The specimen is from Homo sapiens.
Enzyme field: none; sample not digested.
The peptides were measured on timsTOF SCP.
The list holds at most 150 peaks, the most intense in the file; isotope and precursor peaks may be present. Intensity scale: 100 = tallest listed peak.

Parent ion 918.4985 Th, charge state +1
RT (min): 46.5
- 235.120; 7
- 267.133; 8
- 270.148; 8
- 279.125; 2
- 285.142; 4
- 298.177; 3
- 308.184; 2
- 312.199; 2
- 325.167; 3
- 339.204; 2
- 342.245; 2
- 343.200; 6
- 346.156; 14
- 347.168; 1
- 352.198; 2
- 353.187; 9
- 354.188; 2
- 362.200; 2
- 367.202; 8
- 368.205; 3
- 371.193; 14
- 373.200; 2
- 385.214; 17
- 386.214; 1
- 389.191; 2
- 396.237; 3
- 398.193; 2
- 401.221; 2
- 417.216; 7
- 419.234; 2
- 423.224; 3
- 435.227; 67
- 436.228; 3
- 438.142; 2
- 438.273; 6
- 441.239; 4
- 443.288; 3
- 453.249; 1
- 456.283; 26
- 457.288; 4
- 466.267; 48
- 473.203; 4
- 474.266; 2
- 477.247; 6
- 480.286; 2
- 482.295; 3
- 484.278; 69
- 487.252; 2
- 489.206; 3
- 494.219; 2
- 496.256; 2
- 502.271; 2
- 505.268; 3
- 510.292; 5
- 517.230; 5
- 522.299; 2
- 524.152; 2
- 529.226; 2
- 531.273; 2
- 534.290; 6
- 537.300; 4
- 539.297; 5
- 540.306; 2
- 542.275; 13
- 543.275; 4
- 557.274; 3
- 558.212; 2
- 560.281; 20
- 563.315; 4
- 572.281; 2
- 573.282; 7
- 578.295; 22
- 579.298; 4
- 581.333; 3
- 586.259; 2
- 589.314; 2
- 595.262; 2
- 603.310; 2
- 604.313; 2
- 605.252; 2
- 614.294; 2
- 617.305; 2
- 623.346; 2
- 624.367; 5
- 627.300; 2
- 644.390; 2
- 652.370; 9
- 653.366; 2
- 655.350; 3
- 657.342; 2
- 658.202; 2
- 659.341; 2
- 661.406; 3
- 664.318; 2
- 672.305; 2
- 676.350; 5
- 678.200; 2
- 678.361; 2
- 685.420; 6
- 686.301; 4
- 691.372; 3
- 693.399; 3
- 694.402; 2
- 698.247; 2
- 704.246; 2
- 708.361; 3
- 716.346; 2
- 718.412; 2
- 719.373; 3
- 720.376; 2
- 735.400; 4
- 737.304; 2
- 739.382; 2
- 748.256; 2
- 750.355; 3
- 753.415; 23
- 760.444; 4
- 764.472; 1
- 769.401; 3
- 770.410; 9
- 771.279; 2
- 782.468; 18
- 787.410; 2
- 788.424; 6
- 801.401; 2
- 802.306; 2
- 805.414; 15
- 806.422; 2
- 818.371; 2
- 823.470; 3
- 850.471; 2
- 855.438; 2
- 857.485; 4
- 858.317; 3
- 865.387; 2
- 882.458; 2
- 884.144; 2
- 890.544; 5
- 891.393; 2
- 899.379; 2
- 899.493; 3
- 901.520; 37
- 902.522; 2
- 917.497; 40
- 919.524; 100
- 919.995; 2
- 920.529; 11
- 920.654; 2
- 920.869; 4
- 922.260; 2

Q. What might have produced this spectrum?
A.
1) IPSSVPATF 99%

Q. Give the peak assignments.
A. 267.133 = y2, 270.148 = int PAT, 298.177 = b3, 367.202 = b4-18, 368.205 = b4-18 isotope, 371.193 = int PSSV, 385.214 = b4, 386.214 = b4 isotope, 417.216 = y4-18, 435.227 = y4, 436.228 = y4 isotope, 456.283 = a5, 457.288 = a5 isotope, 466.267 = b5-18, 484.278 = b5, 534.290 = y5, 563.315 = b6-18, 581.333 = b6, 603.310 = y6-18, 604.313 = y6-18 isotope, 624.367 = a7, 652.370 = b7, 653.366 = b7 isotope, 708.361 = y7, 735.400 = b8-18, 753.415 = b8, 787.410 = y8-18, 805.414 = y8, 806.422 = y8 isotope

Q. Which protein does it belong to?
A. AP-2 complex subunit beta (AP2B1, P63010), residues 669 to 677.

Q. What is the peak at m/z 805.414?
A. The signal at m/z 805.414 corresponds to y8, namely the last 8 residues (PSSVPATF), charge 1+.